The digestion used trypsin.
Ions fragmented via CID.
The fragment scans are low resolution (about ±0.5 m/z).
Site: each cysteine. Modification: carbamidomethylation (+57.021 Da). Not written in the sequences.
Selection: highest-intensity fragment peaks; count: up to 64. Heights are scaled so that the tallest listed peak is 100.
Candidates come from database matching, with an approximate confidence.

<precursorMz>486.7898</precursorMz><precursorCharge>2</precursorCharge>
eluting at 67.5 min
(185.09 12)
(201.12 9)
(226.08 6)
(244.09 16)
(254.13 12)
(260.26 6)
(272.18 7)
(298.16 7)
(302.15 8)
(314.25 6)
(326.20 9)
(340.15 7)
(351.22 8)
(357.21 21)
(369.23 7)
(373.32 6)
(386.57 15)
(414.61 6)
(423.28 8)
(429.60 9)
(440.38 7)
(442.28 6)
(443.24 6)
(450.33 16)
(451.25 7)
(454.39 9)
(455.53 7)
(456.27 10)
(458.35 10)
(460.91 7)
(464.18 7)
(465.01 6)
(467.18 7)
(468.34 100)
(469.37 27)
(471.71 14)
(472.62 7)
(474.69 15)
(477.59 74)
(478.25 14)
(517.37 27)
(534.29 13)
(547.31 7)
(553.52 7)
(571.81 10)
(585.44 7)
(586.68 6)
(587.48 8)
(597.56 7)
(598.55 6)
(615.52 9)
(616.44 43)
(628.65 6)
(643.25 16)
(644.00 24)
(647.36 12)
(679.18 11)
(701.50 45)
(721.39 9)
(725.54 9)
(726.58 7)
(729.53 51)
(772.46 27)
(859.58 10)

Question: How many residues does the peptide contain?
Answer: 9 residues.

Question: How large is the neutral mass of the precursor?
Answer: M = (m/z − 1.00728) × 2 = 971.565 Da.

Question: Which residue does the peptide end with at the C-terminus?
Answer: Residue: lysine (K).

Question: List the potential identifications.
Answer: {"ISALAEQLK": 0.90}

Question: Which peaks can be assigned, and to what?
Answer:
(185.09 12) ?
(201.12 9) b2
(226.08 6) ?
(244.09 16) ?
(254.13 12) b3-H2O
(260.26 6) y2
(272.18 7) b3
(298.16 7) ?
(302.15 8) ?
(314.25 6) ?
(326.20 9) ?
(340.15 7) ?
(351.22 8) y6^2
(357.21 21) ?
(369.23 7) ?
(373.32 6) ?
(386.57 15) ?
(414.61 6) ?
(423.28 8) ?
(429.60 9) ?
(440.38 7) ?
(442.28 6) ?
(443.24 6) ?
(450.33 16) ?
(451.25 7) ?
(454.39 9) ?
(455.53 7) ?
(456.27 10) b5
(458.35 10) ?
(460.91 7) ?
(464.18 7) ?
(465.01 6) ?
(467.18 7) ?
(468.34 100) ?
(469.37 27) ?
(471.71 14) ?
(472.62 7) ?
(474.69 15) ?
(477.59 74) precursor-H2O^2
(478.25 14) ?
(517.37 27) y4
(534.29 13) ?
(547.31 7) ?
(553.52 7) ?
(571.81 10) ?
(585.44 7) b6
(586.68 6) ?
(587.48 8) ?
(597.56 7) ?
(598.55 6) ?
(615.52 9) ?
(616.44 43) ?
(628.65 6) ?
(643.25 16) ?
(644.00 24) ?
(647.36 12) ?
(679.18 11) ?
(701.50 45) y6
(721.39 9) ?
(725.54 9) ?
(726.58 7) ?
(729.53 51) ?
(772.46 27) y7
(859.58 10) y8

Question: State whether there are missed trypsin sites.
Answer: No, none.